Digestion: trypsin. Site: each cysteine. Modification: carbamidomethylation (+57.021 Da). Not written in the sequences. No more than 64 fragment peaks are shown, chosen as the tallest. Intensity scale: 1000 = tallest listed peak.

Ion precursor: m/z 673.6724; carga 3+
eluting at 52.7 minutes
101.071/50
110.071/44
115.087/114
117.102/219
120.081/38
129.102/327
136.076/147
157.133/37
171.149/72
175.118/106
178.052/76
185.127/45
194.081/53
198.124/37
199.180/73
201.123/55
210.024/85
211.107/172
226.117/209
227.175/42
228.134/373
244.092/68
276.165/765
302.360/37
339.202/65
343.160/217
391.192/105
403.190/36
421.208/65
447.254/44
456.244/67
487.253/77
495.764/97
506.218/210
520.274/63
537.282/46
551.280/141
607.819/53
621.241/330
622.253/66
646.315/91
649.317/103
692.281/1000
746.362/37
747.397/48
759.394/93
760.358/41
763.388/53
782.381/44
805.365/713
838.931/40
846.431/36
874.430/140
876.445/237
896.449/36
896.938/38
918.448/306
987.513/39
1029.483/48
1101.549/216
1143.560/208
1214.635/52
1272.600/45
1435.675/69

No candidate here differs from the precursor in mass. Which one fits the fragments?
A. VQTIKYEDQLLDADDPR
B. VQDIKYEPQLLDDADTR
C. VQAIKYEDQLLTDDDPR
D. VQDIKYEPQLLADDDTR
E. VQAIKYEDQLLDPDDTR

Choose D, VQDIKYEPQLLADDDTR. Match counts for b and y ions: 5 for A, 23 for B, 5 for C, 25 for D and 6 for E.

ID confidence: confident
Assigned peaks: 101.071 imm. Q | 136.076 imm. Y | 157.133 internal-LA-CO | 175.118 y1+ | 185.127 internal-LA | 198.124 internal-PQ-CO | 199.180 internal-LL-CO | 211.107 b2-NH3+ | 226.117 internal-PQ | 227.175 internal-LL | 228.134 b2+ | 244.092 internal-QD | 276.165 y2+ | 339.202 internal-PQL | 343.160 b3+ | 391.192 y3+ | 403.190 y7++ | 421.208 internal-KYE | 456.244 b4+ | 487.253 b8++ | 506.218 y4+ | 520.274 internal-DIKY | 551.280 b9++ | 607.819 b10++ | 621.241 y5+ | 622.253 y5+ isotope | 692.281 y6+ | 747.397 b6+ | 782.381 y13++ | 805.365 y7+ | 838.931 y14++ | 876.445 b7+ | 896.449 y15++ | 896.938 y15++ isotope | 918.448 y8+ | 1029.483 y9-NH3+ | 1101.549 b9+ | 1143.560 y10+ | 1214.635 b10+ | 1272.600 y11+ | 1435.675 y12+